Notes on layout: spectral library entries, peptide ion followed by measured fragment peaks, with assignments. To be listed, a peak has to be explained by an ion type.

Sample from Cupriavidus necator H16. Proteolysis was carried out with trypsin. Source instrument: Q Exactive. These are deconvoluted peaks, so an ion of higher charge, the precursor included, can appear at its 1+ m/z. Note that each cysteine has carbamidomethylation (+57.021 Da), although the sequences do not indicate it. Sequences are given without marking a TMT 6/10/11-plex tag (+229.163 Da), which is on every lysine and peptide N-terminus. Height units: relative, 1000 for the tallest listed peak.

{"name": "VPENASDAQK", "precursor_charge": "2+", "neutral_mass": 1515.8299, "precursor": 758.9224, "mz": [101.0722,102.0561,230.1716,301.2454,329.2406,341.1475,376.2779,412.1847,504.3363,555.3348,575.3734,614.2428,669.3729,690.4012,777.4327,848.4725,942.4756,962.5109,1188.6097,1516.8380], "intensity": [23,45,1000,475,521,44,216,31,61,46,235,37,26,56,72,30,69,80,557,617], "ion": ["immonium Q","immonium E","intact tag","a1","b1","internal PEN","y1","internal PENA","y2","b3","y3","internal PENASD","b4","y4","y5","y6","b7","y7","y9","p"]}
Assignment confidence: 0.99

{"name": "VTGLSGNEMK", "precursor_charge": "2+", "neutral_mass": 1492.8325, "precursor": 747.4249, "mz": [230.1716,301.2455,329.2403,376.2777,430.2877,487.3095,507.3187,572.4017,600.3937,636.3569,687.4282,744.4503,750.4030,807.4251,858.4881,894.4581,959.5379,987.5330,1007.5423,1064.5629,1118.5732,1165.6115,1493.8422], "intensity": [432,118,129,106,44,62,56,25,45,20,28,14,18,45,22,70,17,49,19,52,23,112,1000], "ion": ["intact tag","a1","b1","y1","b2","b3","y2","a4","b4","y3","b5","b6","y4","y5","b7","y6","a8","b8","y7","y8","b9","y9","p"]}
Assignment confidence: 0.99

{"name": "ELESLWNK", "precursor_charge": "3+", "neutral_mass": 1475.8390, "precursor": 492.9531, "mz": [102.0561,159.0928,230.1717,331.2196,359.2148,444.3024,472.2960,490.3211,573.3467,601.3417,659.3758,660.3786,670.3635,676.4006,688.3740,773.4630,783.4487,801.4561], "intensity": [40,1000,575,73,205,40,227,619,73,399,132,157,252,160,505,108,58,123], "ion": ["immonium E","immonium W","intact tag","a1","b1","a2","b2","y2","a3","b3","y3-NH3","a4","b4-H2O","y3","b4","a5","b5-H2O","b5"]}
Assignment confidence: 0.99

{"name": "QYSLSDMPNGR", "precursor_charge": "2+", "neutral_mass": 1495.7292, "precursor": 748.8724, "mz": [104.0539,112.0879,136.0766,157.1095,158.0933,175.1200,184.1092,212.1042,215.1151,230.1716,232.1416,269.1257,329.1587,330.2356,346.1830,358.2304,426.2115,443.2382,493.2993,521.2946,557.2520,574.2787,580.3311,590.3171,608.3261,689.3042,693.4156,721.4106,776.3372,808.4429,889.4212,905.4595,906.4447,923.4695,976.4544,1026.5175,1054.5103,1139.5177,1496.7404], "intensity": [52,46,14,16,51,123,13,87,18,312,44,46,59,157,14,302,137,130,46,110,58,820,22,19,130,23,26,66,43,47,38,25,24,558,91,22,109,150,1000], "ion": ["immonium M","immonium R-NH3","immonium Y","y1-H2O","y1-NH3","y1","internal PN-CO","internal PN","y2-NH3","intact tag","y2","internal PNG","y3-NH3","a1","y3","b1","y4-NH3","y4","a2","b2","y5-NH3","y5","a3","b3-H2O","b3","y6","a4","b4","y7","b5","y8","b6-H2O","b6-NH3","b6","y9","a7","b7","y10","p"]}
Assignment confidence: 0.99

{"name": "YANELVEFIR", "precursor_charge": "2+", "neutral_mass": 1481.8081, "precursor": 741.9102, "mz": [102.0561,112.0880,120.0818,136.0767,158.0938,175.1202,230.1718,271.1779,288.2054,393.2353,435.2747,707.3588,820.4410,919.5110,1019.5532,1048.5525], "intensity": [42,110,397,333,132,612,1000,49,42,54,65,108,113,64,46,81], "ion": ["immonium E","immonium R-NH3","immonium F","immonium Y","y1-NH3","y1","intact tag","y2-NH3","y2","b1","y3","b4","b5","b6","y8","b7"]}
Assignment confidence: 0.99